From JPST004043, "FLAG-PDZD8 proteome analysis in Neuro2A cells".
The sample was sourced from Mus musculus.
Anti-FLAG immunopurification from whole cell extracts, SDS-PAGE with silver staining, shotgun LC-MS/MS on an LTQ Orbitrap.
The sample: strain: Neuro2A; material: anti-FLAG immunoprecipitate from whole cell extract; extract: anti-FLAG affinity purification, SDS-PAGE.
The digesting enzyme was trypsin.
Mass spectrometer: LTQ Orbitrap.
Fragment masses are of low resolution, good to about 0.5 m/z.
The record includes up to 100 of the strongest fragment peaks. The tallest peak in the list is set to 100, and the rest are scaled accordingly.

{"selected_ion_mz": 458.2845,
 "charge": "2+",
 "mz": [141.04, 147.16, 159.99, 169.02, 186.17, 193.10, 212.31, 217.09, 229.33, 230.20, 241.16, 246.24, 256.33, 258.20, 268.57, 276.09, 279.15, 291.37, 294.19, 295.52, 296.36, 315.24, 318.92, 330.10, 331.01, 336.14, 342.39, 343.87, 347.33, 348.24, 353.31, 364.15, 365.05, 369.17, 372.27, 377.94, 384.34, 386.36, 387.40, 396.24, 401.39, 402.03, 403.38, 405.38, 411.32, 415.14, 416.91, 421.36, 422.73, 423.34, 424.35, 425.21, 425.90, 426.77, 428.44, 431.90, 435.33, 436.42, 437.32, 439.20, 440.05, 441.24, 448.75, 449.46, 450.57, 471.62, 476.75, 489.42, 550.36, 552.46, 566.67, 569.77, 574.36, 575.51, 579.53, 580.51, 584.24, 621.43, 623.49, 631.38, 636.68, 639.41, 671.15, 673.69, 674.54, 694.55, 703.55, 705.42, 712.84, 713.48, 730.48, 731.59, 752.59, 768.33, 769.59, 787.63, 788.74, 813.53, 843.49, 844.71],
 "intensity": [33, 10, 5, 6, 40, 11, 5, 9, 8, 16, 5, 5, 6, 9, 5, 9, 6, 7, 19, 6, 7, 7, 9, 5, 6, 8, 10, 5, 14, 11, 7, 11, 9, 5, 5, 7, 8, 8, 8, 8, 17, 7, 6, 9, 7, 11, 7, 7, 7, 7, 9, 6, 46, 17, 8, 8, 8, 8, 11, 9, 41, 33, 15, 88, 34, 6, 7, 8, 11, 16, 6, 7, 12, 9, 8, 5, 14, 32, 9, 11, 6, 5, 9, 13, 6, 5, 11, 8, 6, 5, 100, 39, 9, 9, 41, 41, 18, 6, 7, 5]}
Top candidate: [Carbamidomethyl]-KGVVKAEK, probability 0.70
Measured neutral mass: 914.554 Da
Peak labels:
147.16,y1
276.09,y2
347.33,y3
574.36,y5
730.48,y7
186.17,b1
342.39,b3
769.59,b7
258.20,y2-H2O
713.48,y7-NH3
423.34,b4-H2O
424.35,b4-NH3
552.46,b5-NH3
623.49,b6-NH3
449.46,precursor-H2O 2+
731.59,y7 isotope